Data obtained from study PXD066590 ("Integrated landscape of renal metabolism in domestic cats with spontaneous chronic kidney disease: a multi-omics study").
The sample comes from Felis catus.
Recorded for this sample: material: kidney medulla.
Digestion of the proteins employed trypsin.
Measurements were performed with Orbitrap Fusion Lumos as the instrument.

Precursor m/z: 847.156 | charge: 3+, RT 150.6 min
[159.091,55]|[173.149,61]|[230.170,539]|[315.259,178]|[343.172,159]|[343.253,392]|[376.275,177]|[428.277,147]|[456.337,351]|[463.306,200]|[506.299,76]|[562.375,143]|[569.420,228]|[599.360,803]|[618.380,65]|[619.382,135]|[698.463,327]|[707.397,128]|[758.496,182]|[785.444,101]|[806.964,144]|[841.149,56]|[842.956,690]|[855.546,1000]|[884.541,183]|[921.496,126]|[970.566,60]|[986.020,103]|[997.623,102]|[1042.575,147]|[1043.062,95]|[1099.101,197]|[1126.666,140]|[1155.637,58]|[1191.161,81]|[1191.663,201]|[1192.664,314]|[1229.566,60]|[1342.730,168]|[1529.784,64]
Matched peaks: {"y1": 376.275, "y2": 463.306, "y3": 562.375, "y5": 758.496, "y6": 855.546, "y6 2+": 428.277, "y7": 970.566, "y9 2+": 599.360, "y11 2+": 707.397, "y14 2+": 921.496, "y15 2+": 986.020, "y17 2+": 1099.101, "b1": 343.253, "b2": 456.337, "b3": 569.420, "b4": 698.463, "b5": 884.541, "b6": 997.623, "b7": 1126.666, "b9": 1342.730, "b11 2+": 785.444, "b12 2+": 842.956, "a1": 315.259, "precursor-H2O 3+": 841.149, "internal DAR": 343.172, "W immonium": 159.091, "cleaved tag": 230.170}
Likeliest peptide: (tmt)-ILIEWLETDARDPPVVSK(tmt)
Confidence: confident
Mods: a TMT 6/10/11-plex tag on the N-terminus and a TMT 6/10/11-plex tag on K18; Theoretical neutral mass: 2538.4463 Da; Backbone bonds with an ion: 14 of 17; Taxon: Felis catus; Neutral mass: 2538.446 Da; Order not shown by the fragments: T8-D9, A10-R11, P14-V15